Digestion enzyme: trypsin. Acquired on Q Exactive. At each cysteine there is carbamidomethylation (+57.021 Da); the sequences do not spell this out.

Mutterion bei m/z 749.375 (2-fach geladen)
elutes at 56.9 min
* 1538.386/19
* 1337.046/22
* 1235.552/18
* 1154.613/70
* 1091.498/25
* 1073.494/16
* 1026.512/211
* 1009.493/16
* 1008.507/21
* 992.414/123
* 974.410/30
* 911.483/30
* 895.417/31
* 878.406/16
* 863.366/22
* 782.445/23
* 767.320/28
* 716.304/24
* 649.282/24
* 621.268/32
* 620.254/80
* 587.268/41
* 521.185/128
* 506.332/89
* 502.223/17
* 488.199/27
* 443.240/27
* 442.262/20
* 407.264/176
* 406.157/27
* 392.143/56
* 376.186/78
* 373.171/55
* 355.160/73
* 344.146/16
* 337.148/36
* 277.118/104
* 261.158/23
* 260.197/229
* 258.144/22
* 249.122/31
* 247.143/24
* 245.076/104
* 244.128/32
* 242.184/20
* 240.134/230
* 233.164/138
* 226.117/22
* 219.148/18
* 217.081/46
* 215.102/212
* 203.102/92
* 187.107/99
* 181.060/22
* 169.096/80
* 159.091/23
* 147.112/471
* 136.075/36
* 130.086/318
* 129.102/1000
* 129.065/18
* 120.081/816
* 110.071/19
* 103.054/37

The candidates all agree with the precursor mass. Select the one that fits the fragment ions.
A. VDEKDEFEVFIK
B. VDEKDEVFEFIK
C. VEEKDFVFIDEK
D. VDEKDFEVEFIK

Chosen: A (VDEKDEFEVFIK).

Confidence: 99%
Fragment matches:
147.112,y1
260.197,y2
407.264,y3
506.332,y4
782.445,y6
911.483,y7
1026.512,y8
1154.613,y9
215.102,b2
344.146,b3
587.268,b5
716.304,b6
863.366,b7
992.414,b8
1091.498,b9
129.102,y1-H2O
130.086,y1-NH3
242.184,y2-H2O
1008.507,y8-H2O
1009.493,y8-NH3
974.410,b8-H2O
488.199,b8-NH3²⁺
1073.494,b9-H2O
187.107,a2
217.081,internal DE-CO
219.148,internal VF-CO
233.164,internal FI-CO
240.134,internal EK-H2O
244.128,internal KD
245.076,internal DE
247.143,internal VF
249.122,internal EF-CO
258.144,internal EK
261.158,internal FI
277.118,internal EF
355.160,internal DEK-H2O
373.171,internal DEK
376.186,internal FEV
392.143,internal DEF
406.157,internal EFE
521.185,internal DEFE
120.081,immonium F